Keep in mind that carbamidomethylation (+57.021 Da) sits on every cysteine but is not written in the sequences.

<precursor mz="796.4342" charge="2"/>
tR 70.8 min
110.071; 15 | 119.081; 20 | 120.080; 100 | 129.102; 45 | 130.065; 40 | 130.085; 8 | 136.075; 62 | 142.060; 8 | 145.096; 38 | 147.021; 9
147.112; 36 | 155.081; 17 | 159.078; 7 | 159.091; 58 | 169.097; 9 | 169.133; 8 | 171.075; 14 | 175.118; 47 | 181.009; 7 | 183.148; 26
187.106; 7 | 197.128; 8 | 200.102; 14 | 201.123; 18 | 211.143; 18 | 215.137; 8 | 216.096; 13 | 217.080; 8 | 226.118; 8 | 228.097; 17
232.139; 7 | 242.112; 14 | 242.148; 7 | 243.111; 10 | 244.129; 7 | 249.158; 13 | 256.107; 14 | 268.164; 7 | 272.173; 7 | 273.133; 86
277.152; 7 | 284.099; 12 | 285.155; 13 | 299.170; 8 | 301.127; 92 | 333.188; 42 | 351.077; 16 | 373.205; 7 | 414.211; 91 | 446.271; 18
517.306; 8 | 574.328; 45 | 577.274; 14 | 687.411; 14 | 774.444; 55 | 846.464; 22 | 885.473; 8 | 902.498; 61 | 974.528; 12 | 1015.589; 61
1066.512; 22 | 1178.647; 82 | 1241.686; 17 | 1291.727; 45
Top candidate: NWLYLQSIGAITGR - secure, 99%
Mods: none | Elemental formula: C73H114N20O20 | Precursor error: +1.3 ppm | Intensity explained: 60% | Cleavages seen: 12 of 13
Fragment matches: y1 = 175.118, y2 = 232.139, y3 = 333.188, y4 = 446.271, y5 = 517.306, y6 = 574.328, y7 = 687.411, y8 = 774.444, y9 = 902.498, y10 = 1015.589, y11 = 1178.647, y12 = 1291.727, b2 = 301.127, b3 = 414.211, b4 = 577.274, y9-NH3 = 885.473, b2-NH3 = 284.099, a2 = 273.133, int(IT-H2O) = 197.128, int(SI) = 201.123, int(IT) = 215.137, int(QS) = 216.096, int(LQ) = 242.148, int(LY-CO) = 249.158, int(LY) = 277.152, immonium Y = 136.075, immonium W = 159.091

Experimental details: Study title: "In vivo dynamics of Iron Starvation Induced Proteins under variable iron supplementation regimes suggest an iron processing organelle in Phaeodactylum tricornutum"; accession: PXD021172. Source organism: Phaeodactylum tricornutum. Conditions of this sample: material: cells. Proteins were digested with trypsin. The experiment used Q Exactive Plus as its mass spectrometer.